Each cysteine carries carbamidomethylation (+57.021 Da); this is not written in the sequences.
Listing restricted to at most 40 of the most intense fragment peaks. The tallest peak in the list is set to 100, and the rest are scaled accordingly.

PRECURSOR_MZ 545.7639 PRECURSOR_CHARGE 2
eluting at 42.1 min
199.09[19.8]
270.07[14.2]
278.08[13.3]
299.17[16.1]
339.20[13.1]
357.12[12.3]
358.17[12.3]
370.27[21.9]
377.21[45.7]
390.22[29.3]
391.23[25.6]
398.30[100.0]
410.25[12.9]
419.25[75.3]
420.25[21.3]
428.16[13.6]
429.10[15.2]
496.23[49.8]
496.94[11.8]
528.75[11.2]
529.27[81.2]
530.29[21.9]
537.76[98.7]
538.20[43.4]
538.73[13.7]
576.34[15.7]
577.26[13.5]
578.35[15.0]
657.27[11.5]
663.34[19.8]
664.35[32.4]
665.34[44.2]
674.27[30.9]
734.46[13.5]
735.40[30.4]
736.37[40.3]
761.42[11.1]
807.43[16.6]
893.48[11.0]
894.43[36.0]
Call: TPSAASWGTGR
How sure: 90%
Mods: none | Calculated monoisotopic mass: 1089.5203 Da | Matched intensity: 13% | Cleavages seen: 5 of 10 | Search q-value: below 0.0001 | Protein's organism: Prymnesium parvum | Measured neutral mass: 1089.513 Da | Order not fixed by the main ion series: T1-P2, S3-A4, G8-R11
Assigned peaks:
199.09[19.8] = b2
270.07[14.2] = unknown
278.08[13.3] = unknown
299.17[16.1] = unknown
339.20[13.1] = b4-18
357.12[12.3] = b4
358.17[12.3] = unknown
370.27[21.9] = unknown
377.21[45.7] = unknown
390.22[29.3] = y4
391.23[25.6] = unknown
398.30[100.0] = unknown
410.25[12.9] = b5-18
419.25[75.3] = unknown
420.25[21.3] = unknown
428.16[13.6] = b5
429.10[15.2] = unknown
496.23[49.8] = unknown
496.94[11.8] = unknown
528.75[11.2] = unknown
529.27[81.2] = unknown
530.29[21.9] = unknown
537.76[98.7] = unknown
538.20[43.4] = unknown
538.73[13.7] = unknown
576.34[15.7] = y5
577.26[13.5] = unknown
578.35[15.0] = unknown
657.27[11.5] = unknown
663.34[19.8] = y6
664.35[32.4] = unknown
665.34[44.2] = unknown
674.27[30.9] = unknown
734.46[13.5] = y7
735.40[30.4] = unknown
736.37[40.3] = unknown
761.42[11.1] = unknown
807.43[16.6] = unknown
893.48[11.0] = unknown
894.43[36.0] = unknown

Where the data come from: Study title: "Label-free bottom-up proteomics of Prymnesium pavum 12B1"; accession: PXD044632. The sample under study is from Prymnesium parvum. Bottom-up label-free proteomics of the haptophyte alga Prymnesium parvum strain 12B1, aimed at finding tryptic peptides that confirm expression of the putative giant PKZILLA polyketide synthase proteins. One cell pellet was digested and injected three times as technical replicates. Experimental condition: strain: 12B1; material: lyophilized cell pellet; extract: tryptic peptides (urea/SDS lysate). Digestion protease: trypsin. Peptides were fragmented with CID and the spectra were recorded on Orbitrap Fusion. Fragment tolerance: 0.5 m/z.